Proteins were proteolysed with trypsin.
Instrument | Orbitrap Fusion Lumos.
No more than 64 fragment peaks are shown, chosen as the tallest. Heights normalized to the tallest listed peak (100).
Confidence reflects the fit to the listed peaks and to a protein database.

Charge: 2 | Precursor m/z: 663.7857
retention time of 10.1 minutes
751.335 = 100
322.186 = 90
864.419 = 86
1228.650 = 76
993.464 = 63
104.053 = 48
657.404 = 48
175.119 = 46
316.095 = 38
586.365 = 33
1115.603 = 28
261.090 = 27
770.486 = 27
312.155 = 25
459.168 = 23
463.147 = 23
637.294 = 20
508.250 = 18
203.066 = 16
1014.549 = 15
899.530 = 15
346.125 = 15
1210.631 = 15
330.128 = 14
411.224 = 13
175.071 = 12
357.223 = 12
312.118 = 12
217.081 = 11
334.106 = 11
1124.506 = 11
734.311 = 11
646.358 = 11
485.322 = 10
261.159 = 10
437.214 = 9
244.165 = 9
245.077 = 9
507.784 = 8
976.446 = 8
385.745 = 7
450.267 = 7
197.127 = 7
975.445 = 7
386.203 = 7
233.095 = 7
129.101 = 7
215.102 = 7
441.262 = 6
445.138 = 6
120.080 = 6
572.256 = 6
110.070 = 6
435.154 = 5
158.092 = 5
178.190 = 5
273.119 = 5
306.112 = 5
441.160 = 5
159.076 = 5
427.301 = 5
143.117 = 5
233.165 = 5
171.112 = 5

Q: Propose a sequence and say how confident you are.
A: DSMEINEADFR - 99%

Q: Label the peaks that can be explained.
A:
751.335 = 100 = y6
322.186 = 90 = y2
864.419 = 86 = y7
1228.650 = 76 = ?
993.464 = 63 = y8
104.053 = 48 = imm. M
657.404 = 48 = ?
175.119 = 46 = y1
316.095 = 38 = b3-H2O
586.365 = 33 = ?
1115.603 = 28 = ?
261.090 = 27 = ME internal
770.486 = 27 = ?
312.155 = 25 = ?
459.168 = 23 = ?
463.147 = 23 = b4
637.294 = 20 = y5
508.250 = 18 = y4
203.066 = 16 = b2
1014.549 = 15 = ?
899.530 = 15 = ?
346.125 = 15 = ?
1210.631 = 15 = ?
330.128 = 14 = ?
411.224 = 13 = ?
175.071 = 12 = a2
357.223 = 12 = ?
312.118 = 12 = ?
217.081 = 11 = ?
334.106 = 11 = b3
1124.506 = 11 = y9
734.311 = 11 = y6-NH3
646.358 = 11 = ?
485.322 = 10 = ?
261.159 = 10 = ?
437.214 = 9 = y3
244.165 = 9 = ?
245.077 = 9 = ?
507.784 = 8 = ?
976.446 = 8 = y8-H2O iso1
385.745 = 7 = ?
450.267 = 7 = ?
197.127 = 7 = ?
975.445 = 7 = y8-H2O
386.203 = 7 = ?
233.095 = 7 = ME-CO internal
129.101 = 7 = ?
215.102 = 7 = ?
441.262 = 6 = ?
445.138 = 6 = b4-H2O
120.080 = 6 = imm. F
572.256 = 6 = ?
110.070 = 6 = ?
435.154 = 5 = a4
158.092 = 5 = y1-NH3
178.190 = 5 = ?
273.119 = 5 = ?
306.112 = 5 = a3
441.160 = 5 = ?
159.076 = 5 = ?
427.301 = 5 = ?
143.117 = 5 = ?
233.165 = 5 = ?
171.112 = 5 = ?

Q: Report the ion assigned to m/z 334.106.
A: For m/z 334.106, the assignment is b3: the first 3 residues (DSM), charge 1+.